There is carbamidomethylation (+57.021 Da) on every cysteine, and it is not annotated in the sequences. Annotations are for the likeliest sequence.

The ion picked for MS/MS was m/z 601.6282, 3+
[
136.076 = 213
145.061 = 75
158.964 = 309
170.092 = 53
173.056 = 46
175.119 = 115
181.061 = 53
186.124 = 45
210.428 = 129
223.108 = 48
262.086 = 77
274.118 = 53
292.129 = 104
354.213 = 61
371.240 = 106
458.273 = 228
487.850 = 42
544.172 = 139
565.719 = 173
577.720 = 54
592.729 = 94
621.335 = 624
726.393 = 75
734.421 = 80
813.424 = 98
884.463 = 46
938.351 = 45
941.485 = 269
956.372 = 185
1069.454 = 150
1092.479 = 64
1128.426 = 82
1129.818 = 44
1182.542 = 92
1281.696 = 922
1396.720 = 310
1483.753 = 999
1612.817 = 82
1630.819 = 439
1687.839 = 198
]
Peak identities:
| m/z | ion |
|---|---|
| 175.119 | y1 |
| 371.240 | y3 |
| 186.124 | y3^2 |
| 458.273 | y4 |
| 621.335 | y5 |
| 734.421 | y6 |
| 1281.696 | y10 |
| 1396.720 | y11 |
| 1483.753 | y12 |
| 1630.819 | y13 |
| 1687.839 | y14 |
| 173.056 | b2 |
| 956.372 | b8 |
| 1069.454 | b9 |
| 1182.542 | b10 |
| 354.213 | y3-NH3 |
| 1612.817 | y13-H2O |
| 145.061 | a2 |
| 292.129 | a3 |
| 136.076 | Y immonium |
Best hit: N(+0.98)GFSDYRDLIYSPVR, 0.95
Modifications: deamidation on N1
Mass error: -0.4 ppm
Source protein: Putative glycosyl transferase (NVIE_004350, A0A060HH04)
Organism: Nitrososphaera viennensis
Neutral mass: 1801.863 Da
Order not shown by the fragments: Y6-D8, P13-V14

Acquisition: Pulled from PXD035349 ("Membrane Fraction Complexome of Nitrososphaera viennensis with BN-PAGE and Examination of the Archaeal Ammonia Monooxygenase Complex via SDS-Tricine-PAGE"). Sample from Nitrososphaera viennensis EN76. Sample details: strain: EN76; material: membrane fraction; medium: freshwater medium with ammonium chloride and pyruvate; setting: continuous bioreactor culture; extract: n-dodecyl-beta-D-maltoside solubilised membrane proteins, gel bands. Protease for the digest: trypsin. Acquisition instrument: Q Exactive HF. The peak lists were processed by MaxQuant, which moves fragments of known charge to their 1+ m/z.